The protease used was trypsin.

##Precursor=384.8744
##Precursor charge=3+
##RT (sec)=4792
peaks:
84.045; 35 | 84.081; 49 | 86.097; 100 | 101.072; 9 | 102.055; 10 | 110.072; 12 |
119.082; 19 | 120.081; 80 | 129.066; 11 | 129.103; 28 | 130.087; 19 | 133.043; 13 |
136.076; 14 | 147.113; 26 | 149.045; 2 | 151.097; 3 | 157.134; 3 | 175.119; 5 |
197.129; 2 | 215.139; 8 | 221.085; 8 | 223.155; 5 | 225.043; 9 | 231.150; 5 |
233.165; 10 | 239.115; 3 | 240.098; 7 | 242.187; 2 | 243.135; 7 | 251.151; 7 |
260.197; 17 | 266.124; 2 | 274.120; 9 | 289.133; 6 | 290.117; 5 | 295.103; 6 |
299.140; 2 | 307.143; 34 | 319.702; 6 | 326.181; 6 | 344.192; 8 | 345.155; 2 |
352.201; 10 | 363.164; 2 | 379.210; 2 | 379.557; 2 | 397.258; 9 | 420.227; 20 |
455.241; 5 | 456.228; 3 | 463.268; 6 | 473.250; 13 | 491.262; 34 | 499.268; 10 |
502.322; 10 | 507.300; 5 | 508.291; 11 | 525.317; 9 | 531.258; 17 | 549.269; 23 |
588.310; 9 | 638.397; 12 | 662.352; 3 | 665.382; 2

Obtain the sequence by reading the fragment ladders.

Charge 3+ and m/z 384.8744 put the neutral mass of the precursor at 1151.601 Da.

The y-ion series, read from the C-terminus, with a start of 19.018 (water plus a proton):
y1 147.113: +128.095 = K
y2 307.143: +160.030 = C(+57.02)
y3 420.227: +113.084 = L/I
y4 549.269: +129.042 = E
y5 662.352: +113.083 = L/I
From the final y ion to the whole peptide (MH+): 490.26 = a gap that this step does not resolve

Take a proton (1.007) as the start and read the b series from the N-terminus:
b? 344.192: +343.185 = a gap that this step does not resolve
b? 491.262: +147.070 = F

Reading, N- to C-terminus: [343.185 Da]FLELC[Carbamidomethyl]K (unresolved stretches are given as masses). L stands for leucine or isoleucine, which have the same mass.

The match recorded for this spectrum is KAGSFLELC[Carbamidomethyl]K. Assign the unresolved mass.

KAGS accounts for the 343.185 gap (calc. 343.186).
Total: 1151.601 Da calculated, 1151.601 Da from the precursor.

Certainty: 99%
Peaks accounted for:
imm E-H2O 84.045
imm K-NH3 84.081
imm L/I 86.097
int AG-CO 101.072
imm E 102.055
b3-H2O²⁺ 120.081
int AG 129.066
y1-H2O 129.103
y1-NH3 130.087
imm C(cam) 133.043
y1 147.113
int LE-CO 215.139
int LE 243.135
int LC[Carbamidomethyl] 274.120
y2-H2O 289.133
y2-NH3 290.117
y2 307.143
b4-H2O 326.181
b4 344.192
int AGSF 363.164
y3 420.227
a5 463.268
b5-H2O 473.250
b5 491.262
y4-H2O 531.258
y4 549.269
y5 662.352